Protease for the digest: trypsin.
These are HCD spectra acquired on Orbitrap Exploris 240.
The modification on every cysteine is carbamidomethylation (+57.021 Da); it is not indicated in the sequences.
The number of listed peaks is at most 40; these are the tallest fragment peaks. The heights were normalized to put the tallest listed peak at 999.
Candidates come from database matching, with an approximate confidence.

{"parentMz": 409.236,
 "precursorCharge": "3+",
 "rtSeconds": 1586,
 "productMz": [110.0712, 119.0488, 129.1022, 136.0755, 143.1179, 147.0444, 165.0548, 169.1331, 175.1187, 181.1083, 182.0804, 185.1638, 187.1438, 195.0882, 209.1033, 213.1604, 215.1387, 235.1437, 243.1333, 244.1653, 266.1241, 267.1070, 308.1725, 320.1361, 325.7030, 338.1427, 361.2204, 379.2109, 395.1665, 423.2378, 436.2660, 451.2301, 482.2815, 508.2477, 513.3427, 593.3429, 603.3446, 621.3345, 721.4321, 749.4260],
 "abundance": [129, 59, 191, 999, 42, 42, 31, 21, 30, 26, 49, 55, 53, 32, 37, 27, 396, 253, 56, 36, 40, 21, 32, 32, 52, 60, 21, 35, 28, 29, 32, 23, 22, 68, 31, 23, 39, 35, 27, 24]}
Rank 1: YVLEAHGLKPV (firm)
PTMs: none | Chemical formula: C58H92N14O15 | Calculated monoisotopic mass: 1224.6867 Da | Cleavages seen: 5 of 10 | Measured neutral mass: 1224.686 Da | Residues whose order the peaks leave open: Y1-V2, L3-E4, G7-K9, P10-V11
Ion assignments:
- imm. H, 110.0712
- imm. Y, 136.0755
- int(AH-CO), 181.1083
- int(VL-CO), 185.1638
- int(HG), 195.0882
- int(AH), 209.1033
- int(VL), 213.1604
- y2, 215.1387
- a2, 235.1437
- int(LE), 243.1333
- int(AHG), 266.1241
- int(HGL), 308.1725
- int(EAH-H2O), 320.1361
- y6^2+, 325.7030
- int(EAH), 338.1427
- y7^2+, 361.2204
- int(AHGL), 379.2109
- int(EAHG), 395.1665
- int(HGLK), 436.2660
- int(LEAH), 451.2301
- y9^2+, 482.2815
- y5, 513.3427
- y7, 721.4321